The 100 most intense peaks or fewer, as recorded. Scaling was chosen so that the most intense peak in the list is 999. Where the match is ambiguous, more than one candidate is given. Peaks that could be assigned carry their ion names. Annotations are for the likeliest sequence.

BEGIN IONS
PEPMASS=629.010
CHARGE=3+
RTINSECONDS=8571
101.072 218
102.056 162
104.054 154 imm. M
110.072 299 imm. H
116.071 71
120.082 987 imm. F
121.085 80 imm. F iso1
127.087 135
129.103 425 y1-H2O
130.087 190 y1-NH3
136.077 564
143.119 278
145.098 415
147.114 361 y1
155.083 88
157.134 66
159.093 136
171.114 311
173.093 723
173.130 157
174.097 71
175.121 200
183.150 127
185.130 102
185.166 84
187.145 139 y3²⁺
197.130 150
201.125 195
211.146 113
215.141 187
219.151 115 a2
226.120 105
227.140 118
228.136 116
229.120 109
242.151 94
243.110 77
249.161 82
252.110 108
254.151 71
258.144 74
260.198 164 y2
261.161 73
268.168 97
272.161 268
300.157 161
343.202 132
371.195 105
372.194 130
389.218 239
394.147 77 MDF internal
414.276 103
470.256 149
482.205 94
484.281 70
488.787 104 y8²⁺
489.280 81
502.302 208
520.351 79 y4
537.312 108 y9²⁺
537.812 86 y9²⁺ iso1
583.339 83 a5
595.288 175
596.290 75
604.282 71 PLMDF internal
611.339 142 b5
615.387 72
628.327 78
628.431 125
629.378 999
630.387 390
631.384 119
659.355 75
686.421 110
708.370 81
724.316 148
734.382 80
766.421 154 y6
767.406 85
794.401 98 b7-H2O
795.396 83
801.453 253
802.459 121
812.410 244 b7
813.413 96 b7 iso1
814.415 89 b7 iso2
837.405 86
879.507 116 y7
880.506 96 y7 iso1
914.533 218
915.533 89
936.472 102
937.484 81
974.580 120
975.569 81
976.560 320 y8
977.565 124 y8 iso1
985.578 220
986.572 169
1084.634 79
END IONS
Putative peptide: FVNHLSNPPLMDFLLK - 99%
Calculated mass: 1883.9968 Da
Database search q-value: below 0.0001
Protein: Uncharacterized protein (SAP190, A0A1D8PR81)
Residues: 258-273
Neutral mass: 1884.008 Da
Order taken from the database: F1-L5, S6-N7, M11-D12

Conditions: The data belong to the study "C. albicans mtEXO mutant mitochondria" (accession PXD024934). The sample was obtained from Candida albicans. Recorded for this sample: material: isolated mitochondria; extract: FASP trypsin digest. Enzyme: trypsin. Acquired on LTQ Orbitrap Elite with HCD.